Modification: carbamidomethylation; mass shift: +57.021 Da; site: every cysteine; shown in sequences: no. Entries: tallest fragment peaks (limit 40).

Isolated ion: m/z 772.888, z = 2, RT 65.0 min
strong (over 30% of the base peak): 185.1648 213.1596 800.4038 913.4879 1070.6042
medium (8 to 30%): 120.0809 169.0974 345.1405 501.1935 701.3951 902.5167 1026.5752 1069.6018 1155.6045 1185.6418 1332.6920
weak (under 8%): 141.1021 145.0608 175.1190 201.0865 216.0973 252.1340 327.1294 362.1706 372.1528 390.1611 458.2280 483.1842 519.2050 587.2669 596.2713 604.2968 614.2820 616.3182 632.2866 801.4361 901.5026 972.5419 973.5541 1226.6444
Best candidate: SSSGAEILPSPWSAR [99%]
Modifications: none; Matched intensity: 45%; Backbone bonds with an ion: 7 of 14; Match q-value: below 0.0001; Measured neutral mass: 1543.761 Da
Fragment assignments:
m/z 145.0608: int SG
m/z 175.1190: y1
m/z 201.0865: int AE
m/z 216.0973: int SGA
m/z 345.1405: int SGAE
m/z 372.1528: b5-H2O
m/z 390.1611: b5
m/z 501.1935: b6-H2O
m/z 519.2050: b6
m/z 604.2968: a7
m/z 614.2820: b7-H2O
m/z 616.3182: y5
m/z 632.2866: b7
m/z 800.4038: y7
m/z 913.4879: y8
m/z 1026.5752: y9
m/z 1155.6045: y10
m/z 1226.6444: y11
Likely also present: IVFDPATVTARPVAS/2 at m/z 772.43, with b2 213.1596, y7 701.3951, y9 901.5026, y10 972.5419, y11 1069.6018

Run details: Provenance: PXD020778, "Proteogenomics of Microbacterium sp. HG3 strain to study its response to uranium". Sample origin: Microbacterium sp. The study examines the proteome of Microbacterium sp. HG3 exposed to 10 µM uranyl nitrate compared with unexposed control cultures. Samples were taken 30 min, 4 h and 24 h after exposure, and spectra were searched against a protein database derived from the strain's complete genome. Sample conditions: strain: HG3. The proteins underwent trypsin digestion. The mass spectrometer was Q Exactive HF.